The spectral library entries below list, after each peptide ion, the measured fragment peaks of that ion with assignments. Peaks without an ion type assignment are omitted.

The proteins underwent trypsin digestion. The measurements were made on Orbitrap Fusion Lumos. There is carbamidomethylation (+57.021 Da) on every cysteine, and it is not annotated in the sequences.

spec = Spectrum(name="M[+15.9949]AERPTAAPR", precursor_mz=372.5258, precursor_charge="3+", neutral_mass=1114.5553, ms2=[(612.3461, 999, "y6+"), (175.1185, 699, "y1+"), (897.4891, 589, "y8+"), (272.1712, 561, "y2+"), (414.2460, 479, "y4+"), (255.1443, 469, "y2-NH3+"), (343.2086, 364, "y3+"), (384.7274, 332, "y7++"), (515.2923, 288, "y5+"), (484.7665, 266, "y9++"), (191.0848, 196, "a2+")])
How sure: 99%

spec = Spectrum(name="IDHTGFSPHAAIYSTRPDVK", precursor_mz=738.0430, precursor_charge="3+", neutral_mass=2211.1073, ms2=[(201.1230, 999, "a2+"), (965.5022, 996, "y8+"), (1149.6263, 728, "y10+"), (110.0711, 726, "imm. H"), (1220.6599, 528, "y11+"), (1846.9362, 433, "y17+"), (992.4557, 392, "b9+"), (1134.5334, 332, "b11+"), (802.4376, 294, "y7+"), (1063.4958, 293, "b10+"), (312.1543, 290, "int(PDV)"), (1045.4849, 280, "b10-H2O+"), (964.4649, 271, "a9+"), (1078.5793, 261, "y9+"), (229.1178, 257, "b2+"), (1454.7803, 256, "y13+"), (1745.9001, 255, "y16+"), (1116.5251, 243, "b11-H2O+"), (366.1774, 217, "b3+"), (1965.9963, 216, "y18-H2O+"), (253.0921, 195, "int(DH)"), (740.3348, 186, "b7-H2O+"), (1410.6849, 186, "b13+"), (246.1806, 183, "y2+"), (147.1127, 175, "y1+")])
How sure: 99%

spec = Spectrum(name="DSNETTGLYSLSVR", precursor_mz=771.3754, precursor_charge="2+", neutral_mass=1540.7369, ms2=[(894.5025, 999, "y8+"), (995.5500, 986, "y9+"), (1096.5975, 884, "y10+"), (724.3978, 683, "y6+"), (561.3346, 361, "y5+"), (837.4814, 256, "y7+"), (1225.6404, 184, "y11+"), (361.2189, 171, "y3+"), (175.1189, 164, "y1+"), (244.0923, 159, "int(NE)"), (446.1497, 128, "b4+"), (474.3026, 104, "y4+"), (317.1092, 99, "b3+"), (226.0816, 91, "int(NE-H2O)"), (299.0978, 90, "b3-H2O+"), (175.0712, 76, "a2+"), (185.0555, 74, "b2-H2O+"), (203.0662, 67, "b2+"), (1207.6313, 62, "y11-H2O+"), (274.1873, 60, "y2+"), (327.1288, 57, "int(NET-H2O)"), (1078.5811, 51, "y10-H2O+"), (216.0977, 50, "int(NE-CO)"), (429.1236, 40, "b4-NH3+"), (202.0821, 39, "int(SN)"), (418.1563, 39, "a4+"), (344.1924, 39, "y3-NH3+"), (345.1404, 37, "int(NET)"), (707.3758, 33, "y6-NH3+"), (331.1237, 32, "int(SNE)")])
How sure: 99%

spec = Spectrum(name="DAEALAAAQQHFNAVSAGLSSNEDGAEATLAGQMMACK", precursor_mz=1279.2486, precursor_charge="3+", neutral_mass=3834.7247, ms2=[(896.3768, 999, "y8+"), (825.3394, 944, "y7+"), (387.1513, 659, "b4+"), (1438.6614, 628, "b14+"), (1110.5085, 574, "y10+"), (307.1426, 523, "y2+"), (1181.5475, 497, "y11+"), (509.2188, 495, "y4+"), (378.1802, 477, "y3+"), (1009.4607, 460, "y9+"), (1537.7383, 450, "b15+"), (316.1139, 447, "b3+"), (640.2614, 420, "y5+"), (1310.5885, 374, "y12+"), (571.2714, 296, "b6+"), (1106.5190, 289, "b11+"), (500.2346, 277, "b5+"), (642.3115, 250, "b7+"), (868.4133, 225, "b18-NH3++"), (187.0712, 205, "b2+"), (1253.5953, 162, "b12+"), (201.0865, 148, "int(AE)"), (1367.6338, 147, "b13+"), (713.3488, 130, "b8+"), (159.0763, 130, "a2+"), (272.1250, 127, "int(AEA)"), (768.3214, 117, "y6+"), (1553.6855, 113, "y15+"), (719.8350, 111, "b14++"), (1254.5745, 105, "b26-H2O++")])
How sure: 98%